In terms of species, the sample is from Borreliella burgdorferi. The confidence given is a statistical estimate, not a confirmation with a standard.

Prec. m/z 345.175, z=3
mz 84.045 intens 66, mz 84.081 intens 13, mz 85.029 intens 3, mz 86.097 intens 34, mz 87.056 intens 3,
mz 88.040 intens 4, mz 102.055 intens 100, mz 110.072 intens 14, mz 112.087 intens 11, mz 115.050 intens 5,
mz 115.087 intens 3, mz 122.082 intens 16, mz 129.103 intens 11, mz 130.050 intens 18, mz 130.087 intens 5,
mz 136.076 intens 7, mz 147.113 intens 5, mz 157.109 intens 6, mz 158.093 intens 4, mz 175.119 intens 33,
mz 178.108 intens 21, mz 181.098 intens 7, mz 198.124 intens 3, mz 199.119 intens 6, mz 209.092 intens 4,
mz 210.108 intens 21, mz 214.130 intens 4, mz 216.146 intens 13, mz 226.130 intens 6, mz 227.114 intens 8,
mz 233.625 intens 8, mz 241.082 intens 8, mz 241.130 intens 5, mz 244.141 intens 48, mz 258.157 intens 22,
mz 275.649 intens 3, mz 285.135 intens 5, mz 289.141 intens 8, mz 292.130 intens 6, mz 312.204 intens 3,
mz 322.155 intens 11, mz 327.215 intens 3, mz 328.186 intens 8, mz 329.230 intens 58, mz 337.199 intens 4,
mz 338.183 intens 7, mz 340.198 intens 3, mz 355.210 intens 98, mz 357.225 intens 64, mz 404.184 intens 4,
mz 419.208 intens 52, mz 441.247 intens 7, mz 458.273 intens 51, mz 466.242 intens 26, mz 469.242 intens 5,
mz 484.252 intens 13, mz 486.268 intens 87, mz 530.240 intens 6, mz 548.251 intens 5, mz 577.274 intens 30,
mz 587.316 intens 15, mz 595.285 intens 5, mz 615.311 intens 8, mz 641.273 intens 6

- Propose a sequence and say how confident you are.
  RSLEEPM[Oxidation]R (firm)

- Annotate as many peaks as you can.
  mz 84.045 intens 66 E-H2O immonium, mz 84.081 intens 13 unknown, mz 85.029 intens 3 unknown, mz 86.097 intens 34 L/I immonium, mz 87.056 intens 3 unknown,
mz 88.040 intens 4 unknown, mz 102.055 intens 100 E immonium, mz 110.072 intens 14 unknown, mz 112.087 intens 11 R-NH3 immonium, mz 115.050 intens 5 unknown,
mz 115.087 intens 3 unknown, mz 122.082 intens 16 unknown, mz 129.103 intens 11 unknown, mz 130.050 intens 18 unknown, mz 130.087 intens 5 unknown,
mz 136.076 intens 7 unknown, mz 147.113 intens 5 unknown, mz 157.109 intens 6 y1-H2O, mz 158.093 intens 4 y1-NH3, mz 175.119 intens 33 y1,
mz 178.108 intens 21 y3-CH4SO++, mz 181.098 intens 7 unknown, mz 198.124 intens 3 unknown, mz 199.119 intens 6 unknown, mz 209.092 intens 4 unknown,
mz 210.108 intens 21 y3++, mz 214.130 intens 4 unknown, mz 216.146 intens 13 a2, mz 226.130 intens 6 b2-H2O, mz 227.114 intens 8 b2-NH3,
mz 233.625 intens 8 unknown, mz 241.082 intens 8 unknown, mz 241.130 intens 5 unknown, mz 244.141 intens 48 b2, mz 258.157 intens 22 y2-CH4SO,
mz 275.649 intens 3 unknown, mz 285.135 intens 5 unknown, mz 289.141 intens 8 unknown, mz 292.130 intens 6 unknown, mz 312.204 intens 3 unknown,
mz 322.155 intens 11 y2, mz 327.215 intens 3 unknown, mz 328.186 intens 8 unknown, mz 329.230 intens 58 a3, mz 337.199 intens 4 unknown,
mz 338.183 intens 7 unknown, mz 340.198 intens 3 b3-NH3, mz 355.210 intens 98 y3-CH4SO, mz 357.225 intens 64 b3, mz 404.184 intens 4 unknown,
mz 419.208 intens 52 y3, mz 441.247 intens 7 unknown, mz 458.273 intens 51 a4, mz 466.242 intens 26 unknown, mz 469.242 intens 5 b4-NH3,
mz 484.252 intens 13 y4-CH4SO, mz 486.268 intens 87 b4, mz 530.240 intens 6 y4-H2O, mz 548.251 intens 5 y4, mz 577.274 intens 30 unknown,
mz 587.316 intens 15 a5, mz 595.285 intens 5 unknown, mz 615.311 intens 8 b5, mz 641.273 intens 6 unknown

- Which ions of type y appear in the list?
  y1, y2, y3 and y4.

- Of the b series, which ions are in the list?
  b2, b3, b4 and b5.

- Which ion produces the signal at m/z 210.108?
  m/z 210.108 is labelled y3++, which refers to the last 3 residues (PMR), charge 2+.